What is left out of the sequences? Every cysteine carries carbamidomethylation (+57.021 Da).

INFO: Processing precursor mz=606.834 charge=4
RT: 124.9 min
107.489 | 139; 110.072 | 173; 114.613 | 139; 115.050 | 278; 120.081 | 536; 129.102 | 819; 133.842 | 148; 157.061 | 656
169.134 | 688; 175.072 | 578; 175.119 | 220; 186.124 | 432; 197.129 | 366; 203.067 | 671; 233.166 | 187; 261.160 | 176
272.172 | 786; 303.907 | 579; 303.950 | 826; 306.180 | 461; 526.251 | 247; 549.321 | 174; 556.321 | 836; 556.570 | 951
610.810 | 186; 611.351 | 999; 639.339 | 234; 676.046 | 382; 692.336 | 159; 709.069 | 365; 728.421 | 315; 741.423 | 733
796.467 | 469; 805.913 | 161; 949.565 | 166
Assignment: SDPVEEAIKFAQTVIGKPIEPR (0.90)
Theoretical neutral mass: 2423.3060 Da
Intensity explained: 67%
Bond coverage: 8 of 21
Protein match: Peroxisomal bifunctional enzyme (Ehhadh, Q9DBM2)
Taxon: Mus musculus
Neutral mass: 2423.307 Da
Residues whose order the peaks leave open: S1-D2, E5-K9, F10-I15, G16-K17, P18-E20
Peak annotations: 175.12 -> y1; 272.17 -> y2; 611.35 -> y5; 306.18 -> y5(2+); 796.47 -> y7; 728.42 -> y13(2+); 676.05 -> y18(3+); 709.07 -> y19(3+); 741.42 -> y20(3+); 556.32 -> y20(4+); 203.07 -> b2; 175.07 -> a2; 169.13 -> int(PV-CO); 186.12 -> int(GK); 197.13 -> int(PV); 526.25 -> int(PVEEA); 639.34 -> int(PVEEAI); 120.08 -> immonium F; 556.57 -> y20(4+) M+1

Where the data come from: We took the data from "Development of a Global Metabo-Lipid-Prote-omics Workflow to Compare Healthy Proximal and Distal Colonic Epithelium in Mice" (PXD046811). Taxon: Mus musculus. Experimental condition: genotype: wild type; health: healthy. The protease used was trypsin. Mass spectrometer Q Exactive HF-X, fragmentation HCD.